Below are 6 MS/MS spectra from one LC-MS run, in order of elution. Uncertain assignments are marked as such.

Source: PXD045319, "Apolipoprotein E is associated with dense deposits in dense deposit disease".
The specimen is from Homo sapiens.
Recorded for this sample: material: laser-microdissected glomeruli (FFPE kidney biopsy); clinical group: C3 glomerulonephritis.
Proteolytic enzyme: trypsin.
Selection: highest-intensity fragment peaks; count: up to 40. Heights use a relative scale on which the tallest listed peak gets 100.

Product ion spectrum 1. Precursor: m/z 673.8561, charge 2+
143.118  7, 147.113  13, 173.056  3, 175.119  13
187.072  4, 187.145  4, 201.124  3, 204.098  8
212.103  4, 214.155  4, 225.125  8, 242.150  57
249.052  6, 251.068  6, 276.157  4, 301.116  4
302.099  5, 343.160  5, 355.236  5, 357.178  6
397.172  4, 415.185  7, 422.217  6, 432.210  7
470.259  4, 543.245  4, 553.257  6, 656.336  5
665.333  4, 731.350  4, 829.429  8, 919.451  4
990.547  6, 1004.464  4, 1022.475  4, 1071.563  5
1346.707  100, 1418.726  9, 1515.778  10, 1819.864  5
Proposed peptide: no reliable match

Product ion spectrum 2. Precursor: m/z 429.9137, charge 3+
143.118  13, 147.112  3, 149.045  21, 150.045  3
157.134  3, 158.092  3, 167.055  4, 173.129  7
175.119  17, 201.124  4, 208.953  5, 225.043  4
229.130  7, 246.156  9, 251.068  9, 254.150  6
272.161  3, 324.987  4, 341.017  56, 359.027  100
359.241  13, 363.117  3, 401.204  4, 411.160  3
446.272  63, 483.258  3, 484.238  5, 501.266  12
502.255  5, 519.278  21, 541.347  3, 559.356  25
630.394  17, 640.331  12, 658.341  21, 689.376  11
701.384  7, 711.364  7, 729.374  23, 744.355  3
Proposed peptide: EKETK[+42.0106]ALSLAR
How sure: 85%
Annotation: [(143.118, "imm(K(ac))"), (158.092, "y1-NH3+"), (173.129, "int. LS-CO"), (175.119, "y1+"), (201.124, "int. LS"), (229.130, "y2-NH3+"), (246.156, "y2+"), (254.150, "int. TK[+42.0106]-H2O"), (272.161, "int. TK[+42.0106]"), (359.241, "y3+"), (401.204, "int. ETK[+42.0106]"), (446.272, "y4+"), (541.347, "y5-H2O+"), (559.356, "y5+"), (630.394, "y6+"), (640.331, "b5-H2O+"), (658.341, "b5+"), (701.384, "a6+"), (711.364, "b6-H2O+"), (729.374, "b6+")]

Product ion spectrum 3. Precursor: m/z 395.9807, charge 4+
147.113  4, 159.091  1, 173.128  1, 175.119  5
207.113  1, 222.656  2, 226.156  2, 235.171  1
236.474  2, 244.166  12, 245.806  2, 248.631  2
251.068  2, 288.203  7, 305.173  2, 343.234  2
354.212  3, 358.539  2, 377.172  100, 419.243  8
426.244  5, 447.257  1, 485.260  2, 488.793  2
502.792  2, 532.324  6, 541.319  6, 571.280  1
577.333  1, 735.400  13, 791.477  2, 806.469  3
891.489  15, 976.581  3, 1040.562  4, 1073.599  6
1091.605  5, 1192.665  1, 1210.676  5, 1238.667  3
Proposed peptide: RLRN[+0.9840]GHVGISFVPK
How sure: 85%
Annotation: [(147.113, "y1+"), (226.156, "y2-H2O+"), (244.166, "y2+"), (245.806, "b6+++"), (343.234, "y3+"), (447.257, "int. ISFV"), (502.792, "b9++"), (541.319, "b4+"), (577.333, "y5+"), (735.400, "b6+"), (891.489, "b8+"), (1073.599, "b10-H2O+"), (1091.605, "b10+"), (1210.676, "a11+"), (1238.667, "b11+")]

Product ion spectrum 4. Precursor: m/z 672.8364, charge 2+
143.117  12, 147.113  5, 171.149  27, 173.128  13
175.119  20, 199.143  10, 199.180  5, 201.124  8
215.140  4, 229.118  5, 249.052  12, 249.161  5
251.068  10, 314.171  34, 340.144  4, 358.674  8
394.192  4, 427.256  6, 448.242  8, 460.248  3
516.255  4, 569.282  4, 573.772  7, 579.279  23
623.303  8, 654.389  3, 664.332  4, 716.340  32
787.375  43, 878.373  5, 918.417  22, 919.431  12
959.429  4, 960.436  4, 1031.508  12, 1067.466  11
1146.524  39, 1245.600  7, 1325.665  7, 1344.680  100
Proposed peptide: VVDLMAHMASK[+14.0157]E
How sure: 75%
Not ruled out: VVDLMAHMASKE[+14.0157] (prob. 10%)
The peaks do not settle the modification site.
Annotation (top candidate): [(171.149, "a2+"), (199.143, "b2+"), (201.124, "int. DL-CO"), (229.118, "int. DL"), (314.171, "b3+"), (340.144, "int. MAH"), (358.674, "y6++"), (394.192, "y7++"), (427.256, "b4+"), (448.242, "y4+"), (516.255, "y9++"), (573.772, "y10++"), (579.279, "y5+"), (623.303, "y11++"), (716.340, "y6+"), (787.375, "y7+"), (918.417, "y8+"), (1031.508, "y9+"), (1146.524, "y10+"), (1245.600, "y11+")]

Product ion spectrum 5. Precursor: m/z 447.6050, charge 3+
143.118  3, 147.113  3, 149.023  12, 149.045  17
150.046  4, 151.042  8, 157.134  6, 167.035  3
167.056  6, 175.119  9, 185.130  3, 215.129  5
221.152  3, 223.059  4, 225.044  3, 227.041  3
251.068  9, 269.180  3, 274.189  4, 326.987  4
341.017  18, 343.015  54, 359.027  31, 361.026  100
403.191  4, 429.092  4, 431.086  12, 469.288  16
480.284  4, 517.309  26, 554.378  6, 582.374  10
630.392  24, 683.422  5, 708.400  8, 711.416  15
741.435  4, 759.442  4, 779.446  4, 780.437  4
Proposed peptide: ARLQLELSK[+27.9949]VR
How sure: 85%
Annotation: [(175.119, "y1+"), (274.189, "y2+"), (469.288, "b4+"), (517.309, "y4+"), (554.378, "a5+"), (582.374, "b5+"), (630.392, "y5+"), (683.422, "a6+"), (711.416, "b6+"), (741.435, "y6-H2O+"), (759.442, "y6+")]

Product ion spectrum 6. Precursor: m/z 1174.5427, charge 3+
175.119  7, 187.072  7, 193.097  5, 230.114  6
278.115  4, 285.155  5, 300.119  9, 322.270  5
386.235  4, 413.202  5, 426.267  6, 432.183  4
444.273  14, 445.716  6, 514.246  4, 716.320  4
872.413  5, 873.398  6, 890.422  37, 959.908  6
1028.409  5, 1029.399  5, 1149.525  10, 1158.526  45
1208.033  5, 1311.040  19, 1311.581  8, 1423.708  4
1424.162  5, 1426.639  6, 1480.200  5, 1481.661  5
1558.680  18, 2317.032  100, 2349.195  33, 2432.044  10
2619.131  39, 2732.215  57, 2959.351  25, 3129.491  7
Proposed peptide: TAGYGINILGMDPLSTPFDNEFYN[+0.9840]GLC[+57.0215]NRDR
How sure: 85%
Annotation: [(175.119, "y1+"), (230.114, "b3+"), (278.115, "int. GYG"), (285.155, "int. GIN"), (413.202, "int. DPLS"), (432.183, "b5-H2O+"), (445.716, "y7++"), (872.413, "y7-H2O+"), (873.398, "y7-NH3+"), (890.422, "y7+"), (1149.525, "y19-H2O++"), (1158.526, "y19++"), (1426.639, "y11-H2O+"), (1480.200, "y25++"), (1558.680, "y12+"), (2619.131, "y22+"), (2732.215, "y23+"), (2959.351, "y25+"), (3129.491, "y27+")]